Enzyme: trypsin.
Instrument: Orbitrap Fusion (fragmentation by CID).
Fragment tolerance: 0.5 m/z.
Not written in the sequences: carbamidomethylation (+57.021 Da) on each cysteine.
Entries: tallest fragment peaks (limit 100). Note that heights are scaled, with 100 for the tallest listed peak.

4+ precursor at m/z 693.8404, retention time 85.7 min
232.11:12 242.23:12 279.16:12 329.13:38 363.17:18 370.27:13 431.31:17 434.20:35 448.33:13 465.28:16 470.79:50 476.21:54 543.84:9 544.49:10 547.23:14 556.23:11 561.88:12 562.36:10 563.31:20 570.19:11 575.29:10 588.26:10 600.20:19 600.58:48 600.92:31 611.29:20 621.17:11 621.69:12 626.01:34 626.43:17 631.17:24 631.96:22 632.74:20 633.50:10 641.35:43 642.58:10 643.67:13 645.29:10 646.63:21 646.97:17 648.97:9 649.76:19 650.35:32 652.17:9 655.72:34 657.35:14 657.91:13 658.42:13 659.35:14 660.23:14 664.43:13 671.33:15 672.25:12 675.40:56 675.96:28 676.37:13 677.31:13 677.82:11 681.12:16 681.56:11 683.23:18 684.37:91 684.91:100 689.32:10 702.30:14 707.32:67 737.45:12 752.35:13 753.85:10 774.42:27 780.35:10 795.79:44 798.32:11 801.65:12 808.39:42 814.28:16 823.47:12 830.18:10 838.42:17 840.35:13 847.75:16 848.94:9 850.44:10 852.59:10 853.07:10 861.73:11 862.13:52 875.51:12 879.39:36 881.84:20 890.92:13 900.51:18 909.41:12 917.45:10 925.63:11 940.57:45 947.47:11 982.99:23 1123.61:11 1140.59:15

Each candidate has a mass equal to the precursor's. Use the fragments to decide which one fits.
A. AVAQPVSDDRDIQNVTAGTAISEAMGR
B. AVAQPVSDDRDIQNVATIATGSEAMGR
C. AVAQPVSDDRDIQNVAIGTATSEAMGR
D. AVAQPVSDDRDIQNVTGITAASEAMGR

B
Compare the matched b and y ions: 13 for A, 19 for B, 15 for C and 13 for D.

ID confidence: secure
What each peak is:
232.11,y2
363.17,y3
434.20,y4
563.31,y5
650.35,y6
707.32,y7
808.39,y8
879.39,y9
242.23,b3
370.27,b4
840.35,b16²⁺
890.92,b17²⁺
947.47,b18²⁺
982.99,b19²⁺